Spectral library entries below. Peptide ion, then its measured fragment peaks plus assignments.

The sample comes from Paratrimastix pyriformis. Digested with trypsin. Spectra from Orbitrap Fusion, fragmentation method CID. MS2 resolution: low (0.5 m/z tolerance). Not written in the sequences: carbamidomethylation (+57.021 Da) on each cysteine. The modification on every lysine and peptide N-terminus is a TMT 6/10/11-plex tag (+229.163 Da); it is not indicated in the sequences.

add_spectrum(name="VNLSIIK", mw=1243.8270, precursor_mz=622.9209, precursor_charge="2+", mz=np.array([230.3,262.9,276.6,301.3,311.3,320.2,320.8,329.3,354.0,357.9,363.0,368.0,376.4,377.3,412.4,415.3,443.3,475.4,478.5,489.3,492.6,520.9,526.8,528.3,549.1,550.0,552.2,553.5,556.2,576.5,577.2,602.4,607.9,614.1,615.2,616.7,639.1,643.3,689.4,696.7,714.3,738.5,756.5,802.5,823.3,826.4,869.5,882.4,883.3,887.5,916.6,918.0,1015.7,1042.6,1043.5,1044.7,1072.7,1086.7,1087.8,1089.8,1091.0,1113.5,1114.5,1115.5]), intensity=np.array([57,15,11,27,30,16,8,43,8,14,13,21,79,13,31,7,40,7,13,62,20,9,6,34,10,11,9,6,43,13,12,28,8,96,11,31,10,32,80,11,18,17,57,28,7,9,54,13,21,6,100,7,25,13,15,7,7,23,47,81,41,11,17,8]), annotation=["","","","a1","","","","b1","","","","","y1","y1 iso1","","a2","b2","","","y2","","","","a3","","","","","b3","","","y3","","parent-H2O^2","","","","b4","y4","","","b5-H2O","b5","y5","","","b6","","","","y6","","","","","","","","","","","","",""])
Estimated probability: 0.99

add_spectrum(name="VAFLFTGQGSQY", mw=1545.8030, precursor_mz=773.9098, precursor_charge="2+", mz=np.array([454.2,487.6,497.2,514.7,547.3,553.8,570.3,575.7,579.3,592.0,610.2,619.2,635.6,636.8,639.2,641.1,660.4,665.2,671.4,674.5,682.4,683.2,684.9,685.9,704.2,710.6,740.2,742.6,750.7,751.6,752.9,754.0,756.0,762.3,764.8,787.4,788.3,789.0,807.6,810.7,814.6,815.4,817.0,818.3,819.6,823.2,844.1,844.7,873.5,876.3,880.2,884.0,887.3,890.1,895.1,902.7,908.7,930.4,957.4,965.5,1000.3,1093.7,1150.7,1237.7]), intensity=np.array([14,13,12,11,40,16,13,78,23,33,11,31,11,27,27,28,79,12,15,47,11,41,30,24,18,30,45,14,15,11,20,10,61,33,100,17,12,69,91,15,14,47,12,12,55,19,22,21,11,16,22,23,46,15,47,11,48,10,14,14,29,47,12,25]), annotation=["y4","","","","b3","","","","","","","","","","y6","","b4","","","","","","","","","","y7","","","","","","","","parent-H2O^2","","","","b5","","","","","","","","","","","","","","y8","","","","b6","","","b7","y9","b8","b9","b10"])
Estimated probability: 0.99

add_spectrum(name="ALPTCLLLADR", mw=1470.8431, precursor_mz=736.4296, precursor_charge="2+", mz=np.array([230.2,273.3,301.2,332.1,344.4,376.2,377.4,386.4,397.7,414.3,457.3,458.4,474.2,479.4,499.5,586.3,587.3,588.4,646.4,650.6,674.5,680.7,681.5,690.6,691.6,692.4,697.9,699.3,700.7,703.2,705.6,708.5,709.9,714.5,715.6,719.7,724.9,727.5,772.5,784.3,789.8,793.5,808.1,814.3,823.0,846.3,860.5,885.5,916.0,961.6,998.6,1058.7,1060.1,1111.8,1171.7,1172.5,1182.8,1242.8,1297.1,1297.8,1298.8,1314.8,1316.9,1317.9]), intensity=np.array([17,12,28,4,5,5,4,10,4,37,3,3,5,5,4,3,4,4,4,3,9,5,3,35,4,3,5,3,6,5,4,3,4,18,14,11,5,20,7,4,4,4,5,4,4,4,4,16,4,4,19,100,4,12,24,4,6,7,3,35,3,4,20,18]), annotation=["","a1","b1","","","","","a2","","b2","y4-NH3","","y4","","","","","","","","","","","","","","","","","","","","","","","","","parent-H2O^2","b5","","","","","","","","y7","b6","","y8","b7","y9","","b8","y10","","b9","","","b10","b10 iso1","","",""])
Estimated probability: 0.99

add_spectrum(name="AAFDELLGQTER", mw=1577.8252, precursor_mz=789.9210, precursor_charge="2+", mz=np.array([230.3,273.3,301.2,304.2,344.5,370.1,372.2,388.2,405.1,491.2,515.4,519.3,537.2,573.2,590.2,607.5,633.1,634.2,635.3,645.4,683.8,686.3,703.4,721.3,735.5,740.3,745.2,763.3,767.8,768.8,772.7,774.8,780.9,781.9,816.4,817.7,848.5,876.5,927.6,938.5,945.5,947.0,989.5,990.3,995.4,1046.7,1060.6,1063.6,1110.4,1174.9,1207.7,1275.7,1278.8,1279.7,1349.8,1386.7,1404.1,1404.9,1406.8,1420.8,1421.7,1422.8,1423.8,1424.8]), intensity=np.array([8,6,16,3,3,3,21,3,2,4,3,11,4,3,19,6,3,99,4,3,9,2,14,6,2,14,2,33,21,6,3,3,39,4,23,3,2,32,9,4,100,4,35,2,3,13,18,5,4,15,24,3,29,4,16,3,2,17,5,8,12,10,28,22]), annotation=["","a1","b1","y2","","","b2","y3-NH3","y3","a3","y4-H2O","b3","","y5-NH3","y5","","","b4","b4 iso1","","","y6-NH3","y6","","a5","","","b5","","","","","parent-H2O^2","","y7","","a6","b6","y8-H2O","","y8","","b7","","","b8","y9","","","","y10","b10","y11","y11 iso1","","b11-H2O","","b11","","","","","",""])
Estimated probability: 0.99

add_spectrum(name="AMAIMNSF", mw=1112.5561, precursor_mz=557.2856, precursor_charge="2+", mz=np.array([166.1,202.2,246.1,253.2,349.2,350.2,367.2,374.2,431.2,432.2,451.9,460.7,465.8,474.8,475.8,480.1,481.1,498.2,503.2,525.5,539.4,548.4,549.7,611.2,616.4,617.6,747.5,861.5,930.5,948.5]), intensity=np.array([2,1,1,7,2,2,5,2,6,2,1,6,3,71,2,1,8,9,4,1,9,100,3,1,27,2,17,13,1,5]), annotation=["y1","","","y2","y3-H2O","","y3","","","","","","","","","","y4-NH3","y4","b3","","","parent-H2O^2","","","b4","","b5","b6","b7-H2O","b7"])
Estimated probability: 0.99